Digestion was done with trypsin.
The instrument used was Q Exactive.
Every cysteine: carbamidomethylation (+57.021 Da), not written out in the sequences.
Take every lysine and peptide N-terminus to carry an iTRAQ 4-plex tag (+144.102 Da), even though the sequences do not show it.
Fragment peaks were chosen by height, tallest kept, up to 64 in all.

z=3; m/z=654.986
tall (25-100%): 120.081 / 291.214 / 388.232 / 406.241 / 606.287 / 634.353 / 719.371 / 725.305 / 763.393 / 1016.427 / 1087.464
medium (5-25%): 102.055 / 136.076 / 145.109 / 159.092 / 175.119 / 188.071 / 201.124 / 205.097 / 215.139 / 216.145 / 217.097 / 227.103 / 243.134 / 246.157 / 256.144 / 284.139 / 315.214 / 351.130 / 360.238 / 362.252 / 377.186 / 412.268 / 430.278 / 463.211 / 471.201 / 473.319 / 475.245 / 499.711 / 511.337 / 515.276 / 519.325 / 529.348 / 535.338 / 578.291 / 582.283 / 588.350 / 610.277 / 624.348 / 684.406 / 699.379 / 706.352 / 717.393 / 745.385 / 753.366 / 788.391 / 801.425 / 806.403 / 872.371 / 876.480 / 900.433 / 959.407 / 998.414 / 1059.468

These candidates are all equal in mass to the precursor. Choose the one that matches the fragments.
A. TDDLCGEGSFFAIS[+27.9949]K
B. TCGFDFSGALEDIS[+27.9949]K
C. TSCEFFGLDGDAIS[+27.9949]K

Candidate B: TCGFDFSGALEDIS[+27.9949]K.

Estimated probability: 90%
Peak annotations: [(102.055, "imm(E)"), (120.081, "imm(F)"), (145.109, "cleaved tag"), (205.097, "GF internal"), (215.139, "LE-CO internal"), (243.134, "LE internal"), (246.157, "b1"), (291.214, "y1"), (388.232, "y2-H2O"), (406.241, "y2"), (463.211, "b3"), (519.325, "y3"), (582.283, "a4"), (610.277, "b4"), (634.353, "y4"), (725.305, "b5"), (745.385, "y5-H2O"), (763.393, "y5"), (872.371, "b6"), (876.480, "y6"), (959.407, "b7"), (998.414, "b8-H2O"), (1016.427, "b8"), (1059.468, "a9"), (1087.464, "b9")]